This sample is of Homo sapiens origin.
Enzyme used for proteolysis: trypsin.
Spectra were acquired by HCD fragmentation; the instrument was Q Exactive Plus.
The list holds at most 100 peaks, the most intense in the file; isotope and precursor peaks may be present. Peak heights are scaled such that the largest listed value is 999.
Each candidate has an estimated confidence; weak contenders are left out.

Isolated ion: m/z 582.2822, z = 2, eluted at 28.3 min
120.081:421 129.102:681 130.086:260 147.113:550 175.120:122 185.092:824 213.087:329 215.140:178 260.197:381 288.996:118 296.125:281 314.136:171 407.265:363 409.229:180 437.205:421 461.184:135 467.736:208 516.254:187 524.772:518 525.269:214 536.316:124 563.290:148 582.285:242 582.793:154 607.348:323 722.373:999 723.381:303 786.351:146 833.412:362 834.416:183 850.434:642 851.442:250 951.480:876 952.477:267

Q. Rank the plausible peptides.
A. {"DPTQDAEFLK": "99%"}

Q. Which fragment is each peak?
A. {"722.373": "y6", "951.480": "y8", "185.092": "a2", "129.102": "y1-H2O", "850.434": "y7", "147.113": "y1", "524.772": "y9++", "120.081": "imm(F)", "260.197": "y2", "407.265": "y3", "833.412": "y7-NH3", "213.087": "b2", "607.348": "y5", "723.381": "y6 iso1", "296.125": "b3-H2O", "952.477": "y8 iso1", "130.086": "y1-NH3", "851.442": "y7 iso1", "582.285": "parent++", "525.269": "y9++ iso1", "467.736": "y8-NH3++", "516.254": "y9-NH3++", "834.416": "y7-NH3 iso1", "314.136": "b3", "536.316": "y4"}